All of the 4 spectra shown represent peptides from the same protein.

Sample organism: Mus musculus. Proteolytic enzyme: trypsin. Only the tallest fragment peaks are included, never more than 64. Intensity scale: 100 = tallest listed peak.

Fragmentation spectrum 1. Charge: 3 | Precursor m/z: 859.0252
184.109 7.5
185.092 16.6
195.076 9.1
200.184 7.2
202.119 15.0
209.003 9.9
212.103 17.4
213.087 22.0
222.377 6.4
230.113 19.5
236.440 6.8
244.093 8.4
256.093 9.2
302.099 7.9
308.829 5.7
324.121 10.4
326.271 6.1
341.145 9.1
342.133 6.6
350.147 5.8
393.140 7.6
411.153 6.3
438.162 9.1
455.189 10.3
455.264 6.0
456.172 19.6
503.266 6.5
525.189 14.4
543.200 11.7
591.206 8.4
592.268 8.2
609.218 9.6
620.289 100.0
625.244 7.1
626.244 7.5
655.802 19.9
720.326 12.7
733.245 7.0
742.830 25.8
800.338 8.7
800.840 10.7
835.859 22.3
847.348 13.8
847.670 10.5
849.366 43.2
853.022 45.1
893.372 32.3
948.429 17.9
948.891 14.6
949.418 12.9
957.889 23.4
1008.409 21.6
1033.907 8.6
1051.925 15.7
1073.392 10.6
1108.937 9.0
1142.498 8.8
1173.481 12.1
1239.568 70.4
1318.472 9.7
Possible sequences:
1) QTENSTEDADC[Propionamide]APGHVEQNTSDR - 99%
Marked peaks:
* 620.289 = y11^2+
* 1239.568 = y11
* 853.022 = prec-H2O^3+
* 849.366 = y7
* 893.372 = y16^2+
* 742.830 = y13^2+
* 957.889 = y17^2+
* 835.859 = y15^2+
* 213.087 = b2-NH3
* 1008.409 = y18^2+
* 655.802 = y12^2+
* 456.172 = b4-NH3
* 230.113 = b2
* 948.429 = y8
* 212.103 = b2-H2O
* 1051.925 = y19^2+
* 202.119 = a2
* 948.891 = y17-H2O^2+
* 720.326 = y6
* 1173.481 = y21^2+
* 543.200 = b5-NH3
* 800.840 = y14^2+ isotope
* 1073.392 = b10-H2O
* 455.189 = b4-H2O
* 1318.472 = b12-H2O
* 341.145 = b3-H2O
* 1108.937 = y20^2+
* 1142.498 = y10
* 800.338 = y14^2+
* 244.093 = int EN
* 592.268 = y5
* 302.099 = int DAD
* 342.133 = b3-NH3

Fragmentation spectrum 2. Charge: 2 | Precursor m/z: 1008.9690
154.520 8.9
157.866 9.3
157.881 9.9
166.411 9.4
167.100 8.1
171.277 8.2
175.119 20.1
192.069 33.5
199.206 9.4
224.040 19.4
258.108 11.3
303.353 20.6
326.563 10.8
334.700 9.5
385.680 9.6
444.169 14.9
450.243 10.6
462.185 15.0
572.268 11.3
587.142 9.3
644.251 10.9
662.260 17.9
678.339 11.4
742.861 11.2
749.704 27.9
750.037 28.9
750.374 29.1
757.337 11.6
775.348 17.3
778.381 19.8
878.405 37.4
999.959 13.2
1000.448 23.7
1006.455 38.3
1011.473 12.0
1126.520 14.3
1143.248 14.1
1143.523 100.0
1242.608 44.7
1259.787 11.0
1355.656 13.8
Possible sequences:
1) SSTADAELVHQNGQEFQR - 99%
Marked peaks:
* 1143.523 = y9
* 1242.608 = y10
* 1006.455 = y8
* 878.405 = y7
* 1000.448 = prec-NH3^2+
* 175.119 = y1
* 778.381 = y13^2+
* 662.260 = b7
* 775.348 = b8
* 462.185 = b5
* 444.169 = b5-H2O
* 1126.520 = y9-NH3
* 1355.656 = y11
* 999.959 = prec-H2O^2+
* 1011.473 = b10
* 757.337 = b8-H2O
* 678.339 = y11^2+
* 572.268 = y9^2+
* 258.108 = b3-H2O
* 742.861 = y12^2+
* 644.251 = b7-H2O
* 450.243 = y3

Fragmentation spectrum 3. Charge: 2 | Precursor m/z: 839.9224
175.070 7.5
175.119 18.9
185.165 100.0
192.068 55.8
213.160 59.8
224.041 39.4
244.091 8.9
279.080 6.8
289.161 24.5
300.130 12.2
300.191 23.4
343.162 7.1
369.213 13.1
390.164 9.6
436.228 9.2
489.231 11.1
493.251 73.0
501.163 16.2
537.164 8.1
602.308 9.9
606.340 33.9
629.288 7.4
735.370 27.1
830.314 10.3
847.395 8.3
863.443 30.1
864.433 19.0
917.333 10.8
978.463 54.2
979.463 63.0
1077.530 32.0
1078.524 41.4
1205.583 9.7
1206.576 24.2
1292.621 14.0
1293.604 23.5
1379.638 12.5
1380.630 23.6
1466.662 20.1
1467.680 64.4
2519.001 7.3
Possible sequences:
1) VISSSQVDQEIGFNR - 99%
Marked peaks:
* 185.165 = a2
* 493.251 = y4
* 979.463 = y8 isotope
* 213.160 = b2
* 978.463 = y8
* 1078.524 = y9 isotope
* 606.340 = y5
* 1077.530 = y9
* 863.443 = y7
* 735.370 = y6
* 289.161 = y2
* 300.191 = b3
* 175.119 = y1
* 1292.621 = y11
* 369.213 = b4-H2O
* 1379.638 = y12
* 602.308 = b6
* 1205.583 = y10
* 390.164 = int SSSQ
* 436.228 = y3
* 244.091 = int DQ
* 175.070 = int SS
* 343.162 = int QVD

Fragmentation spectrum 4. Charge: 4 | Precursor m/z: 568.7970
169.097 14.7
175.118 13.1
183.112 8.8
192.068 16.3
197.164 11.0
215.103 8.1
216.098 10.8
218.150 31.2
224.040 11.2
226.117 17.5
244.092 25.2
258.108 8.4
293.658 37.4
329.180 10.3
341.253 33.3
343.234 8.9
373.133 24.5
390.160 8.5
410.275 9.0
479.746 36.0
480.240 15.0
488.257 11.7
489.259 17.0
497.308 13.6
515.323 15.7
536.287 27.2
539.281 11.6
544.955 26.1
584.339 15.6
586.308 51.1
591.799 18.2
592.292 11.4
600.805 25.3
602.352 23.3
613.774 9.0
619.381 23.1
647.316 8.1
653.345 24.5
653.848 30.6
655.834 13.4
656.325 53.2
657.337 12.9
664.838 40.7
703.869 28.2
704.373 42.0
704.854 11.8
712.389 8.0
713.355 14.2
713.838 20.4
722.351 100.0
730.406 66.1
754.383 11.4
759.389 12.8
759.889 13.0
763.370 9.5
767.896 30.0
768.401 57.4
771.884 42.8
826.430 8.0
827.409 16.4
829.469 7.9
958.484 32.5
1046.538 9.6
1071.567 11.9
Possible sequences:
1) KVISSSQVDQEIGFNRHEAK - 99%
Marked peaks:
* 722.351 = y12^2+
* 730.406 = b7
* 656.325 = y11-NH3^2+
* 771.884 = y13^2+
* 664.838 = y11^2+
* 479.746 = y8^2+
* 341.253 = b3
* 958.484 = y8
* 218.150 = y2
* 536.287 = y9^2+
* 600.805 = y10^2+
* 244.092 = int DQ
* 373.133 = int DQE
* 602.352 = b6
* 713.838 = y12-NH3^2+
* 591.799 = y10-H2O^2+
* 827.409 = y14-NH3^2+
* 515.323 = b5
* 584.339 = b6-H2O
* 497.308 = b5-H2O
* 655.834 = y11-H2O^2+
* 759.889 = b14^2+
* 1071.567 = y9
* 216.098 = int SQ
* 329.180 = y3-H2O
* 763.370 = y13-NH3^2+
* 410.275 = b4-H2O
* 390.160 = int SSSQ
* 258.108 = int QE
* 215.103 = int VD
* 712.389 = b7-H2O
* 829.469 = b8

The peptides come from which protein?
E3 ubiquitin-protein ligase Praja-2 (Pja2, Q80U04).

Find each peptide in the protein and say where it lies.
SSTADAELVHQNGQEFQR (240-257), QTENSTEDADCAPGHVEQNTSDR (277-299), KVISSSQVDQEIGFNRHEAK (317-336), VISSSQVDQEIGFNR (318-332).

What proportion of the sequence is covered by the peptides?
Coverage: 61 of 707 residues, 9%.